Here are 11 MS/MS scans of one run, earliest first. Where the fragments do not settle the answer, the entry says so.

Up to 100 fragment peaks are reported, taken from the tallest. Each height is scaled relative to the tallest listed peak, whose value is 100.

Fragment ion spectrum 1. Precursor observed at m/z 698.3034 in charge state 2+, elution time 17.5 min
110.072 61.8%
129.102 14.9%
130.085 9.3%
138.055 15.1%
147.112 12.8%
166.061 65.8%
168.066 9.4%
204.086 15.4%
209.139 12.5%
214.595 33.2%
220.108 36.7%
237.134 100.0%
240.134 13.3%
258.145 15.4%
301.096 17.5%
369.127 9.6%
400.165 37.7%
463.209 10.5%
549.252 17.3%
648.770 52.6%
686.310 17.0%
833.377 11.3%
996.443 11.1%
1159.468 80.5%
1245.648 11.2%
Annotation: 237.13 b2, 1159.47 y9, 110.07 H immonium, 648.77 y10^2, 400.17 b3, 301.10 int(HM(+31.99)), 549.25 y5, 686.31 y6, 258.15 y2-H2O, 129.10 y1-H2O, 147.11 y1, 209.14 a2, 833.38 y7, 996.44 y8, 130.09 y1-NH3
Putative peptide: VHM(+31.99)YFHSGEEK (confidence 90%)
Cleavages seen: 7 of 10; Measured neutral mass: 1394.592 Da

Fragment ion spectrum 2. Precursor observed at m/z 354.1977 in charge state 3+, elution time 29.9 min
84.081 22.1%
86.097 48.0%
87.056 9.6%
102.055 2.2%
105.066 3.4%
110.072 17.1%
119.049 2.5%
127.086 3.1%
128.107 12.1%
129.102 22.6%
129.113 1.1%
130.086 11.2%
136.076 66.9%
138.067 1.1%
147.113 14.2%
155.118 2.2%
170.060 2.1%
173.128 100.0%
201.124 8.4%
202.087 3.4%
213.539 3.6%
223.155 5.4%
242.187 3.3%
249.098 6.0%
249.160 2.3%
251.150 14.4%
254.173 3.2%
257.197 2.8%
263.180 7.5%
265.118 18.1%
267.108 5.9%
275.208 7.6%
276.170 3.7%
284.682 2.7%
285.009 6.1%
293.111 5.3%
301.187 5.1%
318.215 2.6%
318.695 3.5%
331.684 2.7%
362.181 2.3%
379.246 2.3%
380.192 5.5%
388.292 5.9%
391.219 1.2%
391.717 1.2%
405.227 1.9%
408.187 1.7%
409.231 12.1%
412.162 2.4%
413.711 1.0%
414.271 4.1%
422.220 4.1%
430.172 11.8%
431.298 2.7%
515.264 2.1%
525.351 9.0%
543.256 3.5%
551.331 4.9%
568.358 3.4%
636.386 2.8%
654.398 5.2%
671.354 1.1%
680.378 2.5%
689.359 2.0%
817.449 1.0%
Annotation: nothing assigned
Putative peptide: no reliable match
Measured neutral mass: 1059.571 Da

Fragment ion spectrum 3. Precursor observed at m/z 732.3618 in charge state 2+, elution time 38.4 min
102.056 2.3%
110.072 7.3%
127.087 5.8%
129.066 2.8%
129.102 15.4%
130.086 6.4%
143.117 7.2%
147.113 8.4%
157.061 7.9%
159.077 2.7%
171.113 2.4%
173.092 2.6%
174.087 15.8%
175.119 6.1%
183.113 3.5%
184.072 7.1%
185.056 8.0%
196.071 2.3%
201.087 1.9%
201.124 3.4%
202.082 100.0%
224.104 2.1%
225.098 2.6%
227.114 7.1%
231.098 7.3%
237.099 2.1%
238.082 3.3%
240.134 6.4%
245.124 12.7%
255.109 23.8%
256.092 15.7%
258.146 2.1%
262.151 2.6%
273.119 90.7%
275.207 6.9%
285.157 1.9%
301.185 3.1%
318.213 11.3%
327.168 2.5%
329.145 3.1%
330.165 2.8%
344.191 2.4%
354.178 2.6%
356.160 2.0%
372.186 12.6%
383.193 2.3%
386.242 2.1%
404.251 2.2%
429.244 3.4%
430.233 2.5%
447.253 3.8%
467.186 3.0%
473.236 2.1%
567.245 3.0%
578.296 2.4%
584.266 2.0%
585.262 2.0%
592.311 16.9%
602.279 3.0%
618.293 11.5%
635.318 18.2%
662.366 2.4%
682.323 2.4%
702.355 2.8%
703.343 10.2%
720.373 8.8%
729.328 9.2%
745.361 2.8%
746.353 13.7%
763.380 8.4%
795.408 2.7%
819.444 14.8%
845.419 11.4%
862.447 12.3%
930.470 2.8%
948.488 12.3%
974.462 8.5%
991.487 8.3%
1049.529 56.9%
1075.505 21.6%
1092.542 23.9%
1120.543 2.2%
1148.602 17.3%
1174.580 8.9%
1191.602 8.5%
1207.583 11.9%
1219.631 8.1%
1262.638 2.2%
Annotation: 202.08 b2, 273.12 b3, 1092.54 y9, 255.11 b3-H2O, 1075.51 y9-NH3, 635.32 y5, 174.09 a2, 256.09 b3-NH3, 129.10 y1-H2O, 746.35 y6-NH3, 245.12 a3, 372.19 b4, 862.45 y7, 618.29 y5-NH3, 845.42 y7-NH3, 318.21 y2, 1174.58 y10-NH3, 974.46 y8-NH3, 1191.60 y10, 763.38 y6, 147.11 y1, 991.49 y8, 185.06 b2-NH3, 231.10 int(TE), 143.12 int(AV-CO), 184.07 b2-H2O, 240.13 int(SAV-H2O), 130.09 y1-NH3, 447.25 y3, 183.11 int(VT-H2O), 429.24 y3-H2O, 201.12 int(VT), 301.19 y2-NH3, 602.28 b6, 330.17 int(VTE), 745.36 y6-H2O, 159.08 int(SA), 354.18 b4-H2O, 430.23 y3-NH3, 578.30 y4, 171.11 int(AV), 344.19 a4, 102.06 E immonium, 1262.64 y11, 258.15 int(SAV), 473.24 b5, 584.27 b6-H2O, 285.16 int(VQG)
Putative peptide: NSAVTEVQGMEK(+43.01)K (confidence 90%)
Cleavages seen: 11 of 12; Measured neutral mass: 1462.709 Da

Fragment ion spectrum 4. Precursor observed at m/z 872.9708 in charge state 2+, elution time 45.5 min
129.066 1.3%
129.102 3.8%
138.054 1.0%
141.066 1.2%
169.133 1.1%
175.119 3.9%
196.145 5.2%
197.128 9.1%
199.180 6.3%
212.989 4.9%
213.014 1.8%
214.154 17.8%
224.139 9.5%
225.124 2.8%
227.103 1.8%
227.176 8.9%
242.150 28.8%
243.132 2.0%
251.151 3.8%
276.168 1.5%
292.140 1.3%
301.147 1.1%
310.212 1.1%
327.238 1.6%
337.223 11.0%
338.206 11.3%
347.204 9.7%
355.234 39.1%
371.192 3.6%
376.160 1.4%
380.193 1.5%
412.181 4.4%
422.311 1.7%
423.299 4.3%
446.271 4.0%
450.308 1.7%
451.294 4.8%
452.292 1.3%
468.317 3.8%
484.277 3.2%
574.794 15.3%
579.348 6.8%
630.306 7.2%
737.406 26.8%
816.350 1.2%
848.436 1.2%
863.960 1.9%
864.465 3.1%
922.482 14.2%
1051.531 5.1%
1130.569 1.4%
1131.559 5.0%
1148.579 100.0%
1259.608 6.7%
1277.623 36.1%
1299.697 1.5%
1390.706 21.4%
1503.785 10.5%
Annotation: 1148.58 y10, 355.23 b3, 1277.62 y11, 242.15 b2, 737.41 y6, 1390.71 y12, 214.15 a2, 574.79 y10^2, 922.48 y8, 338.21 b3-NH3, 337.22 b3-H2O, 1503.79 y13, 347.20 y3, 224.14 b2-H2O, 227.18 int(LL), 630.31 y11-H2O^2, 579.35 b5-H2O, 1259.61 y11-H2O, 199.18 int(LL-CO), 1051.53 y9, 1131.56 y10-NH3, 451.29 b4-NH3, 412.18 int(PEGQ), 446.27 y4, 175.12 y1, 468.32 b4, 864.47 precursor-NH3^2, 225.12 b2-NH3, 243.13 int(IE), 863.96 precursor-H2O^2, 227.10 int(EP), 450.31 b4-H2O, 327.24 a3, 276.17 y2, 1130.57 y10-H2O, 292.14 int(PH(+57.02)), 848.44 y7-NH3
Putative peptide: QLLIEPEGQPH(+57.02)VATR (confidence 75%)
Measured neutral mass: 1743.927 Da

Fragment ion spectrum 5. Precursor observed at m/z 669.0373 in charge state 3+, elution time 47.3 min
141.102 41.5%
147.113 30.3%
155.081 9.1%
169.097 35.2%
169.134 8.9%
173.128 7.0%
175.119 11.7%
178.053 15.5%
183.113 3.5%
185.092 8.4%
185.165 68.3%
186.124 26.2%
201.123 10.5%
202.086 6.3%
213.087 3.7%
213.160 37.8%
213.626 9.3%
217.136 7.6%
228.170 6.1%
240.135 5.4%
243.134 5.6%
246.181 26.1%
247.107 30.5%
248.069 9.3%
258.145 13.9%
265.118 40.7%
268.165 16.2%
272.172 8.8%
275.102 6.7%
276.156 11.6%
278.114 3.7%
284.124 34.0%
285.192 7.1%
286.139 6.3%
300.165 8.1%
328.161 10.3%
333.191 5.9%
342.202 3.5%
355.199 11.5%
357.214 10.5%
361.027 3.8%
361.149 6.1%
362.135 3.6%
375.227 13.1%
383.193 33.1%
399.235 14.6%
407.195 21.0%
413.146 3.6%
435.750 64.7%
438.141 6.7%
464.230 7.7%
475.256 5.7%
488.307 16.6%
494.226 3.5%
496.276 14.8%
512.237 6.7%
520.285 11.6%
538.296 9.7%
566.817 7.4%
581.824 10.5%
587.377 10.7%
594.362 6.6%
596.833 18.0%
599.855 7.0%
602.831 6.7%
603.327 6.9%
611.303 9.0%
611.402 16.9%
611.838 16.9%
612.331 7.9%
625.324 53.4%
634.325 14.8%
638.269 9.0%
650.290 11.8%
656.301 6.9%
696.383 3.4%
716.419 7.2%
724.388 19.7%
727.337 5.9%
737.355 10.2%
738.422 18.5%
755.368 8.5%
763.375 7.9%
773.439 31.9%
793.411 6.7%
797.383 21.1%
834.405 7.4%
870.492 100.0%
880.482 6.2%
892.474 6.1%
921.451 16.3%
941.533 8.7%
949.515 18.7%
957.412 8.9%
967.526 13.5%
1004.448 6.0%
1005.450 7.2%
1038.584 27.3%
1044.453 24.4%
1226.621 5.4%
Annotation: 870.49 y8, 185.17 a2, 435.75 y8^2, 625.32 int(PGEVIE), 213.16 b2, 284.12 int(PGE), 383.19 int(PGEV), 773.44 y7, 147.11 y1, 1038.58 y10, 246.18 y2, 949.52 b9-H2O, 488.31 y4, 496.28 int(PGEVI), 399.24 int(VK(+57.02)N), 967.53 b9, 375.23 y3, 587.38 y5, 357.21 y3-H2O, 941.53 y9, 716.42 y6, 594.36 b5-NH3, 286.14 int(GEV), 880.48 b8, 228.17 y2-H2O, 475.26 b9-H2O^2, 342.20 int(EVI)
Putative peptide: VIVK(+57.02)NPDGSPAPGEVIEVK (confidence 70%)
Measured neutral mass: 2004.090 Da

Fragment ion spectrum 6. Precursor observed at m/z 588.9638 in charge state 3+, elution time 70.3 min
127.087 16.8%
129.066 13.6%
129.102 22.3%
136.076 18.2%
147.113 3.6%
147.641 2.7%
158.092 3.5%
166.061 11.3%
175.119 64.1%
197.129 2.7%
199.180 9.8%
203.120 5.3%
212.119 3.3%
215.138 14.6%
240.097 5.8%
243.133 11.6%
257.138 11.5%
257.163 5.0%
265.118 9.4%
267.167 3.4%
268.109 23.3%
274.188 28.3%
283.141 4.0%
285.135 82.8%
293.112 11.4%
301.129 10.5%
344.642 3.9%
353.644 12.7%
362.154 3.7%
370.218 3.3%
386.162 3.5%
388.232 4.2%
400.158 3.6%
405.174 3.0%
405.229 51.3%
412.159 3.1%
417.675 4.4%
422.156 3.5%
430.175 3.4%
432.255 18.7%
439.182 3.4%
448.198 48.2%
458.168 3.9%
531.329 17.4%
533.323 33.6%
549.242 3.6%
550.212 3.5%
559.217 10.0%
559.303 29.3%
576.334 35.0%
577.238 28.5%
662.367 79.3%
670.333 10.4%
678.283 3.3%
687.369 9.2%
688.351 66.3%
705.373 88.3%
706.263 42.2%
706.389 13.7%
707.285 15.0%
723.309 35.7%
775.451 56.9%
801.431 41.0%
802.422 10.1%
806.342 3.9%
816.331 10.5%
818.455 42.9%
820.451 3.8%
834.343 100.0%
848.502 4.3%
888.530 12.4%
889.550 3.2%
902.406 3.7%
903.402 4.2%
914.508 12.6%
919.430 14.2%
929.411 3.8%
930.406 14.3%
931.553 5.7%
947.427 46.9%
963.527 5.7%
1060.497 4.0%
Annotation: 834.34 b6, 705.37 y5, 285.14 b2, 688.35 y5-NH3, 175.12 y1, 405.23 y3, 448.20 b3, 947.43 b7, 818.46 y6, 801.43 y6-NH3, 576.33 y4, 559.30 y4-NH3, 577.24 b4, 274.19 y2, 136.08 Y immonium, 215.14 int(LE-CO), 930.41 b7-NH3, 919.43 a7, 353.64 b5^2, 914.51 y7-NH3, 243.13 int(LE), 257.14 a2, 293.11 int(YE), 301.13 int(HY), 816.33 b6-H2O, 559.22 int(HYEE), 265.12 int(YE-CO), 203.12 y3^2, 257.16 y2-NH3, 417.68 b6^2, 806.34 a6, 344.64 b5-H2O^2, 929.41 b7-H2O, 549.24 a4, 158.09 y1-NH3, 422.16 int(YEE), 550.21 int(YEEQ), 430.18 int(HYE), 412.16 int(HYE-H2O)
Putative peptide: FHYEEQLLEK(+43.01)MVR (confidence 90%)
Cleavages seen: 11 of 12; Measured neutral mass: 1763.870 Da

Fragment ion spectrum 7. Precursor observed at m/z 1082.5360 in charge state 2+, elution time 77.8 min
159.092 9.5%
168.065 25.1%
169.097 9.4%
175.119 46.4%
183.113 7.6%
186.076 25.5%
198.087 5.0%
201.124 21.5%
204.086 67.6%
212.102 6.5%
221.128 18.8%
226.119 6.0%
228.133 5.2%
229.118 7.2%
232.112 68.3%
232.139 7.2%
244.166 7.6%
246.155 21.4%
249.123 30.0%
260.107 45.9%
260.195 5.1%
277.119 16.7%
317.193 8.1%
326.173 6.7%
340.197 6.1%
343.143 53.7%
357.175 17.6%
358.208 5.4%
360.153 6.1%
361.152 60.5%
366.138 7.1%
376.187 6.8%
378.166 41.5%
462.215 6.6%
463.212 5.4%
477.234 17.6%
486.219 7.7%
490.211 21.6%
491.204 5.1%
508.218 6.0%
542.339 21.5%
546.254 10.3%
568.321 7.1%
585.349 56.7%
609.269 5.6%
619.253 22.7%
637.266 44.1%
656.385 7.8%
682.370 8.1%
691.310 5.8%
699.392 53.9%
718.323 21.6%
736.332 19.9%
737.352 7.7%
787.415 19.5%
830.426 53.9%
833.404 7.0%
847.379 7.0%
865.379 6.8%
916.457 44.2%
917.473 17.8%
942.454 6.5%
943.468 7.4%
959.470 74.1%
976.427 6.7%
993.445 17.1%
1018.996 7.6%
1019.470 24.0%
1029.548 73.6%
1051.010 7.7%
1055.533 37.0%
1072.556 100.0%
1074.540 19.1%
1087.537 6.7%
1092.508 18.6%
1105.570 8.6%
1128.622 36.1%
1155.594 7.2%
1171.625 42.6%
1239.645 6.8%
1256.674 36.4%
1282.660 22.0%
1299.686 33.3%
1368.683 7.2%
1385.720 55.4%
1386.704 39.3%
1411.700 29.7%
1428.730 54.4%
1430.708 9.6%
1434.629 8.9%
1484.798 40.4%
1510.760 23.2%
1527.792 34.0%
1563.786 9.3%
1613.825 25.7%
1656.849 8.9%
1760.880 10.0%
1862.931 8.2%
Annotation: 1072.56 y9, 959.47 y8, 232.11 a2, 361.15 b3, 585.35 y5, 1428.73 y12, 699.39 y6, 830.43 y7, 343.14 b3-H2O, 175.12 y1, 260.11 b2, 637.27 b5, 1171.63 y10, 378.17 int(TFE), 1055.53 y9-NH3, 1527.79 y13, 1299.69 y11, 249.12 int(TF), 1411.70 y12-NH3, 1510.76 y13-NH3, 619.25 b5-H2O, 1282.66 y11-NH3, 490.21 b4-H2O, 718.32 b6-H2O, 201.12 int(VT), 246.16 y2, 736.33 b6, 221.13 int(TF-CO), 1092.51 b9, 477.23 int(VTFE), 357.18 int(VEQ), 993.45 b8, 277.12 int(FE), 1656.85 y14, 682.37 y6-NH3, 317.19 y3, 486.22 int(EVEQ), 183.11 int(VT-H2O), 229.12 int(EV), 568.32 y5-NH3, 847.38 b7-H2O, 865.38 b7, 376.19 int(FEV), 212.10 int(NP), 942.45 y8-NH3, 360.15 int(TFE-H2O), 340.20 int(PK(+43.01)A), 508.22 b4, 609.27 a5, 228.13 int(QV)
Putative peptide: C(+57.02)VTFEVEQVIEMNPK(+43.01)AAR (confidence 90%)
Cleavages seen: 15 of 17; Measured neutral mass: 2163.057 Da

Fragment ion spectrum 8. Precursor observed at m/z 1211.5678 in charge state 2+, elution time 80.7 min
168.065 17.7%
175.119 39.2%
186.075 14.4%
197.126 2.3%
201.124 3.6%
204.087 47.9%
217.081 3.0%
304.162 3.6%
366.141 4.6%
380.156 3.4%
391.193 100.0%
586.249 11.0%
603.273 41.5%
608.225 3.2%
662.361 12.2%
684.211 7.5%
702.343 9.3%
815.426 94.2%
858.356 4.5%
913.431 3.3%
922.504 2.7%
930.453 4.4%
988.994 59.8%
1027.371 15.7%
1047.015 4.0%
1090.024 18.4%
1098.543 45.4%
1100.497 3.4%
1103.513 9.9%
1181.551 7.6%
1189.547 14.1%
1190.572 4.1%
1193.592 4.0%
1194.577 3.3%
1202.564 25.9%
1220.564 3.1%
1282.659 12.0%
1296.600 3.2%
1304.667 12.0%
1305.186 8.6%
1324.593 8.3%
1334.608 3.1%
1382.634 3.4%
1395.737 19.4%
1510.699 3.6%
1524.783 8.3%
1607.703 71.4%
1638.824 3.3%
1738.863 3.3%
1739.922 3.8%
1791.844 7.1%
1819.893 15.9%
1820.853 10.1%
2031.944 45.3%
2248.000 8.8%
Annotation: nothing assigned
Putative peptide: unassigned
Measured neutral mass: 2421.121 Da

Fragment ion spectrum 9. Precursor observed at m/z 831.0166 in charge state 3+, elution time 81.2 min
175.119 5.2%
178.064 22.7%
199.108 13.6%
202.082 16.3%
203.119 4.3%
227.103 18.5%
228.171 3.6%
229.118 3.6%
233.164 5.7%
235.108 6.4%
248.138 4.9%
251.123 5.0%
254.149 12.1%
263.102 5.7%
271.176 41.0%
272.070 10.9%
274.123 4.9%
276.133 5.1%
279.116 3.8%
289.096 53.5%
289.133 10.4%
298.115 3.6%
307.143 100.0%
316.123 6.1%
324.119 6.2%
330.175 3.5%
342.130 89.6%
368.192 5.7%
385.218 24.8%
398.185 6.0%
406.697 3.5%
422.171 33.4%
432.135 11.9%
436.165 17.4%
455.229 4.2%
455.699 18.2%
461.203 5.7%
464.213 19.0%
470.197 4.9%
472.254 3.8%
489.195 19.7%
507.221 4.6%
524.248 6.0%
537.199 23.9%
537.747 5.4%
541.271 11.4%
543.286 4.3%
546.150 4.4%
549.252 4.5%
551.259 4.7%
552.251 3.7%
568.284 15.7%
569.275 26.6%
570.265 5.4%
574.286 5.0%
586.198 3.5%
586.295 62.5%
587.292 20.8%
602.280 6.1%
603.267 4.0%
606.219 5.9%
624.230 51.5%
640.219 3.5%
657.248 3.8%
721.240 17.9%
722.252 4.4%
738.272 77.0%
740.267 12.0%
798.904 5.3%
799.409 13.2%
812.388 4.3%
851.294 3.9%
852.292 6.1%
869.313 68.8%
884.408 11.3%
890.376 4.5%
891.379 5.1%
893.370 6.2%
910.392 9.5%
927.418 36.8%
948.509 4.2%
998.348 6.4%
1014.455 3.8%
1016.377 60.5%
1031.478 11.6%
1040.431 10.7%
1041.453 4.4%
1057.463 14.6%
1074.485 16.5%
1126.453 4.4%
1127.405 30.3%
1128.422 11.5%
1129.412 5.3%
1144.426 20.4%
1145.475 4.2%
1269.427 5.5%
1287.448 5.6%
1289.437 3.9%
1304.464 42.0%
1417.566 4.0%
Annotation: 307.14 y2, 342.13 int(PED), 738.27 y6, 869.31 y7, 586.30 b5, 1016.38 y8, 289.10 int(C(+57.02)Q), 624.23 y5, 1304.46 y10, 271.18 b2, 927.42 b8, 422.17 y3, 1127.41 y9-NH3, 569.28 b5-NH3, 385.22 b3, 537.20 y4, 489.20 int(PEDF), 464.21 b8^2, 227.10 int(PE), 455.70 b8-NH3^2, 721.24 y6-NH3, 436.17 int(C(+57.02)QF), 1074.49 b9, 202.08 int(NS), 568.28 b5-H2O, 1057.46 b9-NH3, 199.11 int(PE-CO), 254.15 b2-NH3, 432.14 int(NSDD), 289.13 y2-H2O, 910.39 b8-NH3, 235.11 int(DF-CO), 324.12 int(PED-H2O), 602.28 int(PEDFL), 852.29 y7-NH3, 316.12 int(NSN), 398.19 b7-NH3^2, 606.22 y5-H2O, 263.10 int(DF), 368.19 b3-NH3, 1287.45 y10-NH3, 537.75 b9^2, 276.13 int(QF), 251.12 int(FM-CO), 248.14 int(QF-CO), 274.12 int(LC(+57.02)), 549.25 int(FLC(+57.02)Q), 812.39 b7, 455.23 b4-NH3, 1417.57 y11, 851.29 y7-H2O, 279.12 int(FM), 472.25 b4, 298.12 int(NSN-H2O), 330.18 int(KNS), 406.70 b7^2
Putative peptide: (+43.01)-VKNSNPEDFLC(+57.02)QFMNSDDC(+57.02)K (confidence 70%); alternatively VK(+43.01)NSNPEDFLC(+57.02)QFMNSDDC(+57.02)K (confidence 15%)
Measured neutral mass: 2490.028 Da

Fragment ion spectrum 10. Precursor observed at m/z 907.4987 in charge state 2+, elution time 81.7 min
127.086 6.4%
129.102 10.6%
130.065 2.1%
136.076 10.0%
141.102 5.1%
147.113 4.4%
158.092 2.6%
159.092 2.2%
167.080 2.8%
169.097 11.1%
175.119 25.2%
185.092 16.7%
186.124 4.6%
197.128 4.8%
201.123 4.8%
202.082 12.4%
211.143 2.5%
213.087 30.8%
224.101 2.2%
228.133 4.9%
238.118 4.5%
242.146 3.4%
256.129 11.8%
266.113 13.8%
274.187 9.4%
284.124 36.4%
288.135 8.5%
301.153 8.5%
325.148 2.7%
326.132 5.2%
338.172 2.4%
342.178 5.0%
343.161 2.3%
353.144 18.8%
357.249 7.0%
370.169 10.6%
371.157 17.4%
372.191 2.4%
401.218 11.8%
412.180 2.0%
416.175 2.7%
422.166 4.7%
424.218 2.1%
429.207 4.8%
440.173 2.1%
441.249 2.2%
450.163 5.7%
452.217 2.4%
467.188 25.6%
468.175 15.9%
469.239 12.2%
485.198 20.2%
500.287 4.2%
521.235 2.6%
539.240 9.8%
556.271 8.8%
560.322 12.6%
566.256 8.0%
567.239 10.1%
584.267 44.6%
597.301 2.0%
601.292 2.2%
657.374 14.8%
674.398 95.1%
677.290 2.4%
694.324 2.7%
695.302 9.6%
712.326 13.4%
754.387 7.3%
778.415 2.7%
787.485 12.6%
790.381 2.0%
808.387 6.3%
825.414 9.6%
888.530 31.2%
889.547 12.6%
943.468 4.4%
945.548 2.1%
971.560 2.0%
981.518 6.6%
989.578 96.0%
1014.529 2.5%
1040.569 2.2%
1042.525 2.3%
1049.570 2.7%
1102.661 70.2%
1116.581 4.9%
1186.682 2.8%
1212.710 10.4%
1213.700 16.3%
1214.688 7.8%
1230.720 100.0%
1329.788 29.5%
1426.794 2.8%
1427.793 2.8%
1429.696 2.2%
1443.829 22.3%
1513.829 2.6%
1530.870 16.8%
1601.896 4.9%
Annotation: 1230.72 y10, 989.58 y8, 674.40 y5, 1102.66 y9, 584.27 b6, 284.12 b3, 888.53 y7, 213.09 b2, 1329.79 y11, 467.19 b5-H2O, 175.12 y1, 1443.83 y12, 485.20 b5, 353.14 b4-H2O, 371.16 b4, 1530.87 y13, 185.09 a2, 1213.70 y10-NH3, 468.18 b5-NH3, 657.37 y5-NH3, 266.11 b3-H2O, 712.33 b7, 560.32 y4-NH3, 787.49 y6, 202.08 int(SN), 469.24 int(PASNV), 256.13 a3, 401.22 int(IPW(+3.99)), 169.10 int(PA), 370.17 int(PASN), 1212.71 y10-H2O, 567.24 b6-NH3, 825.41 b8, 695.30 b7-NH3, 274.19 y2, 556.27 a6, 301.15 int(SNV), 288.14 int(PW(+3.99)), 566.26 b6-H2O, 808.39 b8-NH3, 141.10 int(PA-CO), 342.18 int(NVQ), 1601.90 y14, 228.13 int(VQ), 429.21 int(SNVQ), 500.29 int(PW(+3.99)IV), 1427.79 y12-NH3 M+1, 1426.79 y12-NH3, 158.09 y1-NH3, 1513.83 y13-NH3, 211.14 int(IP), 372.19 int(ASNV), 343.16 a4, 159.09 W immonium, 971.56 y8-H2O, 597.30 int(PASNVQ)
Putative peptide: DPASNVQITTIPW(+3.99)IVR (confidence 85%)
Cleavages seen: 12 of 15; Measured neutral mass: 1812.983 Da

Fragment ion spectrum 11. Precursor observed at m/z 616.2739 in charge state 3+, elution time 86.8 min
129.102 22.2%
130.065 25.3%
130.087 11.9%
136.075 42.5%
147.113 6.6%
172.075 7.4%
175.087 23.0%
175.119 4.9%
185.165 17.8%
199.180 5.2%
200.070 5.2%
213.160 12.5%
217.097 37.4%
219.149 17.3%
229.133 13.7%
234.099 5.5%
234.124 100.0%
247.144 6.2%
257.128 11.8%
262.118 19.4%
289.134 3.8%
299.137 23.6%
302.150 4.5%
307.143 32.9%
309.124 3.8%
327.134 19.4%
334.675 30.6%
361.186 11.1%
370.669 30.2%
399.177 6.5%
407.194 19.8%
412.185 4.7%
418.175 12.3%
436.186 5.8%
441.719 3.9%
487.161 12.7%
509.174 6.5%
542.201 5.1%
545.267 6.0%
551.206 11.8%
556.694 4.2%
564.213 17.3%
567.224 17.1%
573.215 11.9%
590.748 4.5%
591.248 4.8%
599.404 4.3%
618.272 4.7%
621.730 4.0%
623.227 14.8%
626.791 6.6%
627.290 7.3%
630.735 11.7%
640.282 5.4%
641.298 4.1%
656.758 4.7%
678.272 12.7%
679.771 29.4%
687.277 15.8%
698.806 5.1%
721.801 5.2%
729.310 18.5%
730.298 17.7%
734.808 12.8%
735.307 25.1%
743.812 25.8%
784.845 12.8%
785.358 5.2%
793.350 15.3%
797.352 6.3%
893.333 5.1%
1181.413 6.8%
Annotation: 234.12 a2, 136.08 Y immonium, 307.14 y2, 743.81 y11^2, 735.31 y11-NH3^2, 299.14 int(YY-CO), 129.10 y1-H2O, 327.13 int(YY), 262.12 b2, 185.17 int(VL-CO), 730.30 y5, 219.15 int(FV-CO), 567.22 y4, 687.28 y10^2, 793.35 y12^2, 734.81 y11-H2O^2, 784.85 y12-NH3^2, 678.27 y10-H2O^2, 213.16 int(VL), 418.18 y3-H2O, 130.09 y1-NH3, 630.74 y9^2, 361.19 b3, 147.11 y1, 247.14 int(FV), 436.19 y3, 621.73 y9-H2O^2, 289.13 y2-H2O
Putative peptide: NFVLLDTLYYMEC(+57.02)K with a calcium ion in place of two protons (+37.947 Da); the site is not settled (confidence 90%)
Measured neutral mass: 1845.800 Da

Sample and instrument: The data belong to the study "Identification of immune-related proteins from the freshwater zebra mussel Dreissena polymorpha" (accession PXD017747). The material is from Dreissena polymorpha. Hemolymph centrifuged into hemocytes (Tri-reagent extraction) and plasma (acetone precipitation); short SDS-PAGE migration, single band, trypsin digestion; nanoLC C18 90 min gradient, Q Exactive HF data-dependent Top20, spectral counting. Proteins were digested with trypsin. The mass spectrometer was Q Exactive HF.